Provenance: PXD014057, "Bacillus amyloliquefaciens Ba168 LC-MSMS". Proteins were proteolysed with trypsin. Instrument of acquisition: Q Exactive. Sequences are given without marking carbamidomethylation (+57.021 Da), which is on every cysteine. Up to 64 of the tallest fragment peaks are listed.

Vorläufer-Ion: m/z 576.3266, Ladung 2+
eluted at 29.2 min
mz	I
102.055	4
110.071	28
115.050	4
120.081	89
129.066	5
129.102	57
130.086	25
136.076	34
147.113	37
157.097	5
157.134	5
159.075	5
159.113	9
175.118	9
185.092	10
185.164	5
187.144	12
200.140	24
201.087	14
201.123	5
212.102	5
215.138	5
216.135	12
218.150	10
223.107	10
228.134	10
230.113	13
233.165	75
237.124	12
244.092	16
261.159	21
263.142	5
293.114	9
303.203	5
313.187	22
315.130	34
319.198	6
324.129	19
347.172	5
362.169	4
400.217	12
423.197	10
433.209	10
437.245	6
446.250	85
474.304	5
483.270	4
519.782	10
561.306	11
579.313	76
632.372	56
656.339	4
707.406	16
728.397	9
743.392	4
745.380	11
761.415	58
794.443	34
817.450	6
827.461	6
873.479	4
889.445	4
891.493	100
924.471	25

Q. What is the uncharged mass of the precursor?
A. The calculation (m/z − 1.00728) × 2 returns 1150.639 Da.

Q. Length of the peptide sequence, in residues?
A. Residues: 10.

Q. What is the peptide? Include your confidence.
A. IFPSKPYTAK
Assignment confidence: high, 99%
Runners-up: none close

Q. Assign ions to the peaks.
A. 147.113 = y1; 218.150 = y2; 319.198 = y3; 579.313 = y5; 707.406 = y6; 794.443 = y7; 891.493 = y8; 446.250 = y8(2+); 519.782 = y9(2+); 261.159 = b2; 129.102 = y1-18; 130.086 = y1-17; 200.140 = y2-18; 201.123 = y2-17; 561.306 = y5-18; 873.479 = y8-18; 437.245 = y8-18(2+); 233.165 = a2; 157.097 = internal PS-28; 185.092 = internal PS; 216.135 = internal SK; 313.187 = internal PSK; 362.169 = internal PYT; 433.209 = internal PYTA; 120.081 = Imm-F; 136.076 = Imm-Y

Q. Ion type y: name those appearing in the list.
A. y1, y2, y3, y5, y6, y7, y8 and y9.

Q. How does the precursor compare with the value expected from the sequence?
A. Using the theoretical m/z of 576.3266, one obtains an error of 0.0 ppm.

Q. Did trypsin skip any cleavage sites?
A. No site was missed.

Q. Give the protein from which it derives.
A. Large ribosomal subunit protein uL16 (rplP, A0A9Q3LIJ6), residues 68 to 77.